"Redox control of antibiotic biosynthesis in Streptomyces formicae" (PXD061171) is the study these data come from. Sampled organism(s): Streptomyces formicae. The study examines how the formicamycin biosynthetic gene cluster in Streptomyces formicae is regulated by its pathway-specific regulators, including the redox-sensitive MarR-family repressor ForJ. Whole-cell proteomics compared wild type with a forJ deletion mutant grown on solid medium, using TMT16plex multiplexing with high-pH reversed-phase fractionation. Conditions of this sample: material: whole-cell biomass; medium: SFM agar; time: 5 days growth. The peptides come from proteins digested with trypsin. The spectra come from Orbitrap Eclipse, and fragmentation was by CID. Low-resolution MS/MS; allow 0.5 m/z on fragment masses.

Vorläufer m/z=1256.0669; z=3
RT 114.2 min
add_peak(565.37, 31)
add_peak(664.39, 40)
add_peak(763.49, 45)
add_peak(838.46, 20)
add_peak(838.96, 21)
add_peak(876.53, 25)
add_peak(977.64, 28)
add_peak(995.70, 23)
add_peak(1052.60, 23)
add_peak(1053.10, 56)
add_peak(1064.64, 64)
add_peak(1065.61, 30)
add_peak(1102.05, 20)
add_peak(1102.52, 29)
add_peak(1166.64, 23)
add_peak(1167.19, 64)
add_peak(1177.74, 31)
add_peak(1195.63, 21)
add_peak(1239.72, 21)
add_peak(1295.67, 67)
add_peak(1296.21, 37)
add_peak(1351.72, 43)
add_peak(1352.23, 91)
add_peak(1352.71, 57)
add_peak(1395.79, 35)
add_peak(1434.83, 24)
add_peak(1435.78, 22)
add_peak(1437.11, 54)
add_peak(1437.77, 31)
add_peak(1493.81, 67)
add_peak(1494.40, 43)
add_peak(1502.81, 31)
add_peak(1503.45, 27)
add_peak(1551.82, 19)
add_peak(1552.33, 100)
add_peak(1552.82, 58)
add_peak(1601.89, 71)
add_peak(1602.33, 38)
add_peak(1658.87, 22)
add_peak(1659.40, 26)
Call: (+304.21)-VMQSGK(+304.21)PLLIIAEDVEGEALSTLVVNK(+304.21)
Certainty: 99%
Chemical formula: C150[13C]21H292N34[15N]6O50S; Monoisotopic mass: 3765.1783 Da; Error: +0.1 ppm; Intensity explained: 54%; Bonds covered: 14 of 26; Observed mass: 3765.179 Da
Ions assigned: [(1352.23, "b20(2+)"), (1601.89, "b25(2+)"), (1295.67, "b19(2+)"), (1064.64, "y7"), (1552.82, "y24(2+)"), (1053.10, "b14(2+)"), (763.49, "y4"), (664.39, "y3"), (565.37, "y2"), (1177.74, "y8"), (1502.81, "b23(2+)"), (1065.61, "y7 iso1"), (977.64, "y6"), (876.53, "y5"), (1434.83, "y11"), (1166.64, "b16(2+)"), (1435.78, "y11 iso1"), (1658.87, "b26(2+) or b10-NH3"), (1239.72, "b6"), (1195.63, "b17(2+)"), (838.96, "b10(2+)"), (1102.05, "b15(2+)"), (1551.82, "b24(2+)")]